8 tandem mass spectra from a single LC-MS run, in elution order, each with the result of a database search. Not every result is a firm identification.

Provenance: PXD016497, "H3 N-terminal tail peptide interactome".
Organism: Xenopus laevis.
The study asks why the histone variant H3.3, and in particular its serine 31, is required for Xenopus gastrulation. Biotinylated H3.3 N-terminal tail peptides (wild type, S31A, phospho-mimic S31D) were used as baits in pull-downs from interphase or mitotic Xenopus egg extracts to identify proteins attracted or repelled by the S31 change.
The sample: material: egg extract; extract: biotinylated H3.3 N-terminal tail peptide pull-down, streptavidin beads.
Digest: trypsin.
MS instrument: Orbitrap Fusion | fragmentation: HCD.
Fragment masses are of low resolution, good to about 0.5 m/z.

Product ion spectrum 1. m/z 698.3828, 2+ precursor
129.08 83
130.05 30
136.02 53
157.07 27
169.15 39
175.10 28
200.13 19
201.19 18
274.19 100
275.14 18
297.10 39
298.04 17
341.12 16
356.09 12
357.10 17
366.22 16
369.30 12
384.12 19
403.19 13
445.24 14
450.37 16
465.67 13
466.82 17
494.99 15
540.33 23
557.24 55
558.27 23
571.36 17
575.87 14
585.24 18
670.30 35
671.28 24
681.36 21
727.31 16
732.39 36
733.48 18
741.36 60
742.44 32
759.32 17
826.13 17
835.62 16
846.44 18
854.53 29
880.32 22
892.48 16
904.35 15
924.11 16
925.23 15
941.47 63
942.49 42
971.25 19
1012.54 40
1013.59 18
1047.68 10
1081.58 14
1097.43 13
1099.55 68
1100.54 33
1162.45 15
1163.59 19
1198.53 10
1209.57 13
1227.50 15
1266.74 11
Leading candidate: PAQSASLALPADVR
Estimated confidence: 99%
Close rivals: none close
Mass error: -0.5 ppm
Bond coverage: 10 of 13
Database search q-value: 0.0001
Fragment matches:
274.19,y2
1099.55,y11
941.47,y9
741.36,y7
557.24,y5
942.49,y9 iso1
1012.54,y10
169.15,b2
297.10,b3
670.30,y6
1100.54,y11 iso1
742.44,y7 iso1
854.53,y8
175.10,y1
157.07,y1-H2O
558.27,y5 iso1
384.12,b4
1013.59,y10 iso1
366.22,b4-H2O
1227.50,y12
1081.58,y11-H2O
1209.57,y12-H2O
356.09,a4

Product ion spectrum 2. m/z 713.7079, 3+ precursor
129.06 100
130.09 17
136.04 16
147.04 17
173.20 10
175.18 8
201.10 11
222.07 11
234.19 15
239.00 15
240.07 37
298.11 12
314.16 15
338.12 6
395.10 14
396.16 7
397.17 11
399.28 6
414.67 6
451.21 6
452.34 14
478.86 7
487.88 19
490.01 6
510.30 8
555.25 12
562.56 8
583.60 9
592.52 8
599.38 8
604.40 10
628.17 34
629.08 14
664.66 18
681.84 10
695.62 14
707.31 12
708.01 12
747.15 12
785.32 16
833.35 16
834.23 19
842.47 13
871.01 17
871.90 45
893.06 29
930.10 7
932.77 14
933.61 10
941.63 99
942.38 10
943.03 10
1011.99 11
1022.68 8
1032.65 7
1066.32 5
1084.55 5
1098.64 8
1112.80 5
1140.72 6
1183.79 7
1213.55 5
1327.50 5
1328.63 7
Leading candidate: EKPTDLQNFGLRTEIYSK
Estimated confidence: 99%
Close rivals: none close
Mass error: +0.5 ppm
Bond coverage: 10 of 17
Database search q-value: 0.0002
Fragment matches:
129.06,y1-H2O
941.63,y16^2+
871.90,b15^2+
240.07,b2-H2O
628.17,y16^3+
893.06,y15^2+
664.66,y11^2+
147.04,y1
785.32,y13^2+
136.04,immonium Y
234.19,y2
842.47,y14^2+
708.01,parent-H2O^3+
397.17,y3
510.30,y4
338.12,b3-NH3
1327.50,y11
1213.55,y10

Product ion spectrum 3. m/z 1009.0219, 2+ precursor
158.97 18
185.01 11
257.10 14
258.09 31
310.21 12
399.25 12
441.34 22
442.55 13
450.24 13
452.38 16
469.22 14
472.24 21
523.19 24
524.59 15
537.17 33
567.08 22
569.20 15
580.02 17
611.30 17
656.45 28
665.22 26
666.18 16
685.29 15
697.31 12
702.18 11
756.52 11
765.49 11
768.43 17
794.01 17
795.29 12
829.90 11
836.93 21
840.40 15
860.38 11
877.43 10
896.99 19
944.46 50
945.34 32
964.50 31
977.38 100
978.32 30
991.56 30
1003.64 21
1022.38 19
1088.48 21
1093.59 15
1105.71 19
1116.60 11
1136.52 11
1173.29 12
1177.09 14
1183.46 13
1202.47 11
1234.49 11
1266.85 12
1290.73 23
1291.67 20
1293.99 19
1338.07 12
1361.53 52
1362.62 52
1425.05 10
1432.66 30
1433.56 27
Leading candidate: LAWTLAAGQQPSQQSTTTK
Estimated confidence: 99%
Close rivals: none close
Mass error: +0.8 ppm
Bond coverage: 10 of 18
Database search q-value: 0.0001
Fragment matches:
977.38,y9
1361.53,y13
1362.62,y13 iso1
537.17,y5
1432.66,y14
978.32,y9 iso1
656.45,b6
1433.56,y14 iso1
665.22,y6
1290.73,y12
1088.48,y10-NH3
472.24,b4
1291.67,y12 iso1
1105.71,y10
1022.38,b10-H2O
158.97,immonium W
450.24,y4
756.52,a8
185.01,b2

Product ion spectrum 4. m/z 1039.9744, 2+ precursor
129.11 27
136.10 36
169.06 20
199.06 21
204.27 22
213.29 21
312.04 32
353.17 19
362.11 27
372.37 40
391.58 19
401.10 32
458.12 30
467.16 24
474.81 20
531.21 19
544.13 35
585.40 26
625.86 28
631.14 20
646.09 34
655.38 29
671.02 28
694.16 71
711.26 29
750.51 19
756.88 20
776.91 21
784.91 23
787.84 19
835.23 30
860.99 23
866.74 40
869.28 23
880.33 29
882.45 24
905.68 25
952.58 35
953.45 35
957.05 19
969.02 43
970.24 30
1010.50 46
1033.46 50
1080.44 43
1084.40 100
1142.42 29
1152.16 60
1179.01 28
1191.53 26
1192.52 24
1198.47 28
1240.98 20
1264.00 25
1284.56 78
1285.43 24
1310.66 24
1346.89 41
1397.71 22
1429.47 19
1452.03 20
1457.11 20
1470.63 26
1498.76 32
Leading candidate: ESYSNTISLDSSTPTSDFK
Estimated confidence: 90%
Close rivals: none close
Mass error: +0.7 ppm
Bond coverage: 6 of 18
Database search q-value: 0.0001
Fragment matches:
1084.40,y10
1284.56,y12
694.16,y6
136.10,immonium Y
1498.76,y14
362.11,b3-H2O
129.11,y1-H2O
1285.43,y12 iso1
882.45,y8 or b8
467.16,b4
1397.71,y13
199.06,b2-H2O

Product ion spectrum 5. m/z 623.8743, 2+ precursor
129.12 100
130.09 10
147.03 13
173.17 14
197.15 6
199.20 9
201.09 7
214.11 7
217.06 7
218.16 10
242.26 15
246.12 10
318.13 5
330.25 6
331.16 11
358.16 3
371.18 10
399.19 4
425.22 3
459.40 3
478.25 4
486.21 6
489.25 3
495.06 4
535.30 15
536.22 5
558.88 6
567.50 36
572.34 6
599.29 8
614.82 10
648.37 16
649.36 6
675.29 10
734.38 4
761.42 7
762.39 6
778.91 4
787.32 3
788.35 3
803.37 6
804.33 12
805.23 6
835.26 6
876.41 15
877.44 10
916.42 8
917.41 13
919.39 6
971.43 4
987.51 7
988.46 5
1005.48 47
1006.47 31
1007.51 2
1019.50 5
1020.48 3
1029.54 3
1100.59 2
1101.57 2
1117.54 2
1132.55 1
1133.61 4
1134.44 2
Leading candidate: IQEDLKFLLK
Estimated confidence: 60%
Close rivals: QIEDLKFLLK 10%; LQEYARLLLK 5%; something else 25%
Fragment matches under the best match:
129.12,y1-H2O
1005.48,y8
567.50,y9^2+
1006.47,y8 iso1
648.37,y5
242.26,b2 or y2-H2O
876.41,y7
147.03,y1
371.18,b3
877.44,y7 iso1
614.82,parent-H2O^2+
599.29,b5
761.42,y6
214.11,a2
649.36,y5 iso1
486.21,b4
1133.61,y9
1134.44,y9 iso1
1100.59,b9

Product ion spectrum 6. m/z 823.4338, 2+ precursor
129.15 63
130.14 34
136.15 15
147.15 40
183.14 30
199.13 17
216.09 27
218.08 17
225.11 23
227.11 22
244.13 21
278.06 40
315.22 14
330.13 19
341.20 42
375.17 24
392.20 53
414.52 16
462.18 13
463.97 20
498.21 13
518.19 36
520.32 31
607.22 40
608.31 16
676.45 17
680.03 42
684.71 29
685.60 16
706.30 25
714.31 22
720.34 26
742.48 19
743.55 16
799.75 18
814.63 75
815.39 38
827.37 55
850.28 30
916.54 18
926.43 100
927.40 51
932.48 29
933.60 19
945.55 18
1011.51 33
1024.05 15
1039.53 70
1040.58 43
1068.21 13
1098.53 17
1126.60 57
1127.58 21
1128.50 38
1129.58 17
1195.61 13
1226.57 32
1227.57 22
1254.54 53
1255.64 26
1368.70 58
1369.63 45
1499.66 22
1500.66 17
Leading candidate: (+42.01)-MMGRPVLVLSQNMK
Estimated confidence: 99%
Close rivals: none close
Mass error: +1.0 ppm
Bond coverage: 9 of 13
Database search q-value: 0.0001
Fragment matches:
926.43,b8
814.63,parent-H2O^2+
1039.53,b9
129.15,y1-H2O
1368.70,b12
1126.60,b10
827.37,b7
392.20,y3
1254.54,b11
927.40,b8 iso1
1369.63,b12 iso1
1040.58,b9 iso1
147.15,y1
278.06,y2
607.22,y5
1128.50,y10
518.19,b4
520.32,y4 or b9^2+
932.48,y8
1255.64,b11 iso1
720.34,y6
375.17,y3-NH3
714.31,b6
1499.66,b13
1127.58,b10 iso1
933.60,y8 iso1
1129.58,y10 iso1
1098.53,a10
1500.66,b13 iso1
608.31,y5 iso1

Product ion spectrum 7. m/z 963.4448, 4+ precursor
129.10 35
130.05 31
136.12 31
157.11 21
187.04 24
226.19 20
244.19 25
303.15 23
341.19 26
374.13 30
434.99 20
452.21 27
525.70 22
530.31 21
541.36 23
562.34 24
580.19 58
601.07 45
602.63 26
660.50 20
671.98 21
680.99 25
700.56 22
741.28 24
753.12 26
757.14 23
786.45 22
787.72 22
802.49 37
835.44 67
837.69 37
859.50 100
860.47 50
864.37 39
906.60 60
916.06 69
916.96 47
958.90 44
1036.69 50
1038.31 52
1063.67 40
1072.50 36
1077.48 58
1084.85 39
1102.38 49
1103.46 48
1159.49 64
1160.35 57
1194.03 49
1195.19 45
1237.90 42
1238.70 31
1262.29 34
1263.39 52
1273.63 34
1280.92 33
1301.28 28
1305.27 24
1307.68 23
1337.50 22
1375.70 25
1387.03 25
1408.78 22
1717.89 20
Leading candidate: HYGDGQSNDGAGMSSGEELQLTTTITHIDGPTELYR
Estimated confidence: 99%
Close rivals: none close
Mass error: +2.9 ppm
Bond coverage: 14 of 35
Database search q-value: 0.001
Fragment matches:
859.50,b8 or y15^2+
916.06,y16^2+
835.44,y7
1159.49,b12
580.19,y4
1160.35,b12 iso1
1036.69,y18^2+
1194.03,y21^2+
1102.38,b11
601.07,y10^2+
958.90,parent-H2O^4+
1237.90,y22^2+
1063.67,y9
1280.92,y23^2+
136.12,immonium Y
341.19,y5^2+ or b3-NH3
562.34,y4-H2O
157.11,y1-H2O
530.31,b5
1717.89,y15
226.19,y3^2+

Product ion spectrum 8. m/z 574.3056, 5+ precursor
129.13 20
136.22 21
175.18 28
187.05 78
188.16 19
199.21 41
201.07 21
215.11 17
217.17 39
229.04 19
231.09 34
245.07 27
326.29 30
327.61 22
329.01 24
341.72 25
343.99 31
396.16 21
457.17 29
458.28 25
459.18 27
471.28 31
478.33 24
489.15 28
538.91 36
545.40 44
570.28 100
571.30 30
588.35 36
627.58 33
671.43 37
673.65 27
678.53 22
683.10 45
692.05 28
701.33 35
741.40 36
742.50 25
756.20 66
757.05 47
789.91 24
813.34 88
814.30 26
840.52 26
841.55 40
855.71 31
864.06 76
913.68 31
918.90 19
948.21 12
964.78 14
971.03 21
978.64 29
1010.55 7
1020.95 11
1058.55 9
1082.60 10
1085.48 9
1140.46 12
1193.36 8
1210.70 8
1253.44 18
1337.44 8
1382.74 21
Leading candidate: MLLTEILLDVTNEEIYHVAKETHR
Estimated confidence: 99%
Close rivals: none close
Mass error: +0.6 ppm
Bond coverage: 14 of 23
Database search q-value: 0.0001
Fragment matches:
813.34,y13^2+
864.06,y14^2+
756.20,y12^2+
217.17,a2
588.35,b5
741.40,y6
701.33,b6
627.58,y10^2+
913.68,y15^2+
175.18,y1
692.05,y11^2+
245.07,b2
459.18,b4
840.52,y7
396.16,y3-NH3
136.22,immonium Y
971.03,y16^2+
1382.74,y11
1253.44,y10
1140.46,y9 or y19^2+